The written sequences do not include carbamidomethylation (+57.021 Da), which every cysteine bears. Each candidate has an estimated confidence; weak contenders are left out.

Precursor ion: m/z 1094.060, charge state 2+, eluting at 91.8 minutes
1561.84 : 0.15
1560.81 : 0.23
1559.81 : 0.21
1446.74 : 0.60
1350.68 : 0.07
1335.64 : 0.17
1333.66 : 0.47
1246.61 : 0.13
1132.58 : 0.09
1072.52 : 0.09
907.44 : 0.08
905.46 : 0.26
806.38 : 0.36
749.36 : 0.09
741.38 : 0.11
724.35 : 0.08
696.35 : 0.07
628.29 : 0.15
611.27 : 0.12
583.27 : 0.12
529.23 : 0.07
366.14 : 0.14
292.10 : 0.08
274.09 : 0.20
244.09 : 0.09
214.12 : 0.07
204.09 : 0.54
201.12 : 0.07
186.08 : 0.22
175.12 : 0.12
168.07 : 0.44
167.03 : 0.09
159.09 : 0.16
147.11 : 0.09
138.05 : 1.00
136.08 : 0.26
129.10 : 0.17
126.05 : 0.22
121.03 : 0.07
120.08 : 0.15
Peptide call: VNEDGLILSNNIVGSLNEMR (prob. 99%)
Molecular formula: C91H155N27O33S; Calculated monoisotopic mass: 2186.1001 Da; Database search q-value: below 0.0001; Source protein: Vitellogenin domain-containing protein (pum2, A0A8C4GTF6); Location: 1658-1677; Species: Dicentrarchus labrax; Residues whose order the peaks leave open: V1-N2, E3-L6, N11-I12, S15-M19
Explained peaks: {"1446.74": "y(13)", "1333.66": "y(12)", "806.38": "y(7)", "905.46": "y(8)", "1560.81": "y(14) iso1", "1559.81": "y(14)", "628.29": "b(6)", "1246.61": "y(11)", "611.27": "b(6)-NH3", "175.12": "y(1)", "741.38": "b(7)", "749.36": "y(6)", "1132.58": "y(10)", "724.35": "b(7)-NH3", "214.12": "b(2)"}

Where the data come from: This sample is of Dicentrarchus labrax origin. Sample conditions: material: blood serum. The digestion used trypsin. Acquired on Orbitrap Exploris 480.